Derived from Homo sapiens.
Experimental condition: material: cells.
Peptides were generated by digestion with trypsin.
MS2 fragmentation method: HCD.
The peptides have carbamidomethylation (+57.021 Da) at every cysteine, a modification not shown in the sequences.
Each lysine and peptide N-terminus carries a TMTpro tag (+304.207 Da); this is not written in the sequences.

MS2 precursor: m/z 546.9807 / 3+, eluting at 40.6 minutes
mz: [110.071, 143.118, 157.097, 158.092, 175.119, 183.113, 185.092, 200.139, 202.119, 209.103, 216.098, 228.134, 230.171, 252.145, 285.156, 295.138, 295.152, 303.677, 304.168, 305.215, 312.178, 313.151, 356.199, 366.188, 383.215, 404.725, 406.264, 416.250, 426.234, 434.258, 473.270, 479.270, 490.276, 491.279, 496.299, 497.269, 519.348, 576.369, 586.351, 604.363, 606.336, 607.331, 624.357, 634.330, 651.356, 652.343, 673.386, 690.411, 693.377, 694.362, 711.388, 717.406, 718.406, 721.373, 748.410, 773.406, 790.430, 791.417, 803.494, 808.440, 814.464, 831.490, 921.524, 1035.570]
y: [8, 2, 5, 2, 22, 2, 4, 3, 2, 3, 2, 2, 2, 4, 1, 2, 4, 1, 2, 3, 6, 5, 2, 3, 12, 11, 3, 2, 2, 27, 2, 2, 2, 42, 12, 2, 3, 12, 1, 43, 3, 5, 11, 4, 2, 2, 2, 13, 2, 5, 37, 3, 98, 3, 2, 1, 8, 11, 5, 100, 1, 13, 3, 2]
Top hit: EGLNLPSQLAHR
Confidence in the match: near certain, 99%
PTMs: only the fixed ones | Elemental formula: C65[13C]7H120N20[15N]2O21 | Monoisotopic mass: 1637.9174 Da | Precursor error: +1.8 ppm | Explained intensity: 94% | Cleavages seen: 11 of 11 | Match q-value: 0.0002 | From protein: Replication factor C subunit 3 (RFC3, P40938) | Taxon: Homo sapiens | Observed mass: 1637.920 Da
Peak annotations: [(175.119, "y1"), (312.178, "y2"), (383.215, "y3"), (496.299, "y4"), (624.357, "y5"), (711.388, "y6"), (356.199, "y6(2+)"), (808.440, "y7"), (404.725, "y7(2+)"), (921.524, "y8"), (1035.570, "y9"), (434.258, "b1"), (491.279, "b2"), (604.363, "b3"), (718.406, "b4"), (831.490, "b5"), (158.092, "y1-NH3"), (295.152, "y2-NH3"), (366.188, "y3-NH3"), (479.270, "y4-NH3"), (607.331, "y5-NH3"), (304.168, "y5-NH3(2+)"), (693.377, "y6-H2O"), (694.362, "y6-NH3"), (790.430, "y7-H2O"), (791.417, "y7-NH3"), (473.270, "b2-H2O"), (586.351, "b3-H2O"), (814.464, "b5-NH3"), (406.264, "a1"), (576.369, "a3"), (690.411, "a4"), (803.494, "a5"), (157.097, "internal-PS-CO"), (185.092, "internal-PS"), (200.139, "internal-LN-CO"), (209.103, "internal-AH"), (216.098, "internal-SQ"), (228.134, "internal-LN"), (285.156, "internal-GLN"), (295.138, "internal-PSQ-H2O"), (313.151, "internal-PSQ"), (426.234, "internal-LPSQ"), (497.269, "internal-PSQLA"), (634.330, "internal-PSQLAH"), (110.071, "immonium H"), (305.215, "whole tag")]